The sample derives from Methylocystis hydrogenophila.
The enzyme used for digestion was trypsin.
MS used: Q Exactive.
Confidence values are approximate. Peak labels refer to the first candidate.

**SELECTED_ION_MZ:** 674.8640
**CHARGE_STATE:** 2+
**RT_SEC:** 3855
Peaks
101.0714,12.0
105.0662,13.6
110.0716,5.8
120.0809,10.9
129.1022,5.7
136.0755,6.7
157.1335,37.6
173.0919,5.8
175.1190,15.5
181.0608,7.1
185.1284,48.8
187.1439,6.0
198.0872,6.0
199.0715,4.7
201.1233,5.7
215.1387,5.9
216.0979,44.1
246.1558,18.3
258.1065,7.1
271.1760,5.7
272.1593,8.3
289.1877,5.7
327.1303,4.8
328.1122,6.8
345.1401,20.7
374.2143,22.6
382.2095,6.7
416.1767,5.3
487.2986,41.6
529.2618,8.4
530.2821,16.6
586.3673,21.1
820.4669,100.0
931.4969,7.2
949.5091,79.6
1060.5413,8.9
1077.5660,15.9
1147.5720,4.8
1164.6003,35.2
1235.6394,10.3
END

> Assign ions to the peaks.
175.1190 → y1 +R
246.1558 → y2 +A
374.2143 → y3 +Q
487.2986 → y4 +L
586.3673 → y5 +V
820.4669 → y7 +FS
949.5091 → y8 +E
1077.5660 → y9 +Q
1164.6003 → y10 +S
1235.6394 → y11 +A
185.1284 → b2 +LA
272.1593 → b3 +S
529.2618 → b5 +QE
931.4969 → y8-H2O
1060.5413 → y9-NH3
530.2821 → y9-H2O++
1147.5720 → y10-NH3
382.2095 → b4-H2O
157.1335 → a2
198.0872 → int SQ-H2O
216.0979 → int SQ
258.1065 → int QE
327.1303 → int SQE-H2O
345.1401 → int SQE
416.1767 → int ASQE
101.0714 → Imm-Q
120.0809 → Imm-F

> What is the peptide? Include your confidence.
{"LASQEFSVLQAR": "99%"}

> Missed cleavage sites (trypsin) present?
No.

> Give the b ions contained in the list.
b2, b3 and b5.

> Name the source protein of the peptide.
RND transporter (LMG27198_13500, A0A9W6GSY3, Methylocystis echinoides), residues 339 to 350 (shared; other genes: 3).